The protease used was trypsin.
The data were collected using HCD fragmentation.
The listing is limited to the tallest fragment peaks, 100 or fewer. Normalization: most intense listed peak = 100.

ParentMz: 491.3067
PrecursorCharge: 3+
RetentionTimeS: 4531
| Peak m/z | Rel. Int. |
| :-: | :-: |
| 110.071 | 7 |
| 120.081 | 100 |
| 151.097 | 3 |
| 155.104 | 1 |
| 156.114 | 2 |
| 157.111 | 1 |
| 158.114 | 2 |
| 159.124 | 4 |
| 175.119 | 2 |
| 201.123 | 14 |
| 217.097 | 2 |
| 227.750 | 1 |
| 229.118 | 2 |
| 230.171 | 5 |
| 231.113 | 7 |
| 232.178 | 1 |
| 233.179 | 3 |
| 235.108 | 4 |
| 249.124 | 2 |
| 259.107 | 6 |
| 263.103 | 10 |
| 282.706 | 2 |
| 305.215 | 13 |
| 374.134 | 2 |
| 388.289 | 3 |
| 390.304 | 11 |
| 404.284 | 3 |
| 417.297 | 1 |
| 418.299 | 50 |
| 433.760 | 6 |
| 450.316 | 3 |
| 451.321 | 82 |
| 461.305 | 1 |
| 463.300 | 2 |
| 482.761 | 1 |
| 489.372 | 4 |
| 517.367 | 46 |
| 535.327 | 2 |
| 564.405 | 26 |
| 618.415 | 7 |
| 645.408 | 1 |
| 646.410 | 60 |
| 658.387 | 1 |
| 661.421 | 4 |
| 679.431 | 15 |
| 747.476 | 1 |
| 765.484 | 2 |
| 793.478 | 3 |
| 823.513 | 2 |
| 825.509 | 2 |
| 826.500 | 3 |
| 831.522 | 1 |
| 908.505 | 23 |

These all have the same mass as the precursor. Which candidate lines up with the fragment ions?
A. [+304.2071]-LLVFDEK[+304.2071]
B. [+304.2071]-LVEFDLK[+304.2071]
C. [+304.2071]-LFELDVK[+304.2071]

B = [+304.2071]-LVEFDLK[+304.2071].

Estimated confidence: 0.98
Fragment assignments: y1 (451.321), y2 (564.405), y2^2+ (282.706), y3 (679.431), y4 (826.500), b1 (418.299), b2 (517.367), b3 (646.410), b4 (793.478), b5 (908.505), y3-H2O (661.421), a1 (390.304), a2 (489.372), a3 (618.415), a4 (765.484), internal VE-CO (201.123), internal VE (229.118), internal FD-CO (235.108), internal FD (263.103), imm. F (120.081), whole tag (305.215)